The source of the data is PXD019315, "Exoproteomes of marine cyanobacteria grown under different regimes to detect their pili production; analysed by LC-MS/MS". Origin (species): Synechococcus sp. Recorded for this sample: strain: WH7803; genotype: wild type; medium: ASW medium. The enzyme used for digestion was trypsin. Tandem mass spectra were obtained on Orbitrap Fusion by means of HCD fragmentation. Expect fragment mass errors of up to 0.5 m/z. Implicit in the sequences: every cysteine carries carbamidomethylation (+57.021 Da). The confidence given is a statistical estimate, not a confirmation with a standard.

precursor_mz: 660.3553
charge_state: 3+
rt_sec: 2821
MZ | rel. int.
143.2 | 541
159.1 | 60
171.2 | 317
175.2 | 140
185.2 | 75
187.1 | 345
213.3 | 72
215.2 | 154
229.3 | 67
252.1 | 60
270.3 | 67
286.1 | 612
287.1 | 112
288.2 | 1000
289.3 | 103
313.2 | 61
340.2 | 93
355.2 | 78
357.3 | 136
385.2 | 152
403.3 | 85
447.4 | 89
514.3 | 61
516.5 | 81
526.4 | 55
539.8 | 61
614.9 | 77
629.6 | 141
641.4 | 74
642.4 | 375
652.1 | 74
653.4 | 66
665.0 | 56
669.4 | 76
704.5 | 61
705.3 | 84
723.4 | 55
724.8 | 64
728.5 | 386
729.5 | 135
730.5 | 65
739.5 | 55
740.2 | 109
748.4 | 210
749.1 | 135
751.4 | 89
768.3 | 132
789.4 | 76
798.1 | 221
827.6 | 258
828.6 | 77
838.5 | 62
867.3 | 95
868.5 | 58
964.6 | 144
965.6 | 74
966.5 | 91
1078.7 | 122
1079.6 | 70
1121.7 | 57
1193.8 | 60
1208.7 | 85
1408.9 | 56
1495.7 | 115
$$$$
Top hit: GIDVVSGGTDNHVVLLDLR
ID confidence: 99%
Modified residues: none
Theoretical neutral mass: 1978.0484 Da
Precursor mass error: -2.2 ppm
Explained intensity: 63%
Bond coverage: 16 of 18
Observed mass: 1978.044 Da
Fragment ions: 175.2 -> y1+ | 288.2 -> y2+ | 403.3 -> y3+ | 516.5 -> y4+ | 629.6 -> y5+ | 728.5 -> y6+ | 827.6 -> y7+ | 964.6 -> y8+ | 1078.7 -> y9+ | 539.8 -> y9++ | 1193.8 -> y10+ | 1408.9 -> y13+ | 705.3 -> y13++ | 1495.7 -> y14+ | 748.4 -> y14++ | 798.1 -> y15++ | 641.4 -> y18+++ | 171.2 -> b2+ | 286.1 -> b3+ | 270.3 -> y2-H2O+ | 739.5 -> y14-H2O++ | 768.3 -> b9-H2O+ | 723.4 -> b15-H2O++ | 143.2 -> a2+ | 357.3 -> a4+ | 385.2 -> b4+ or y3-H2O+ | 729.5 -> y6+ isotope | 828.6 -> y7+ isotope | 965.6 -> y8+ isotope | 1079.6 -> y9+ isotope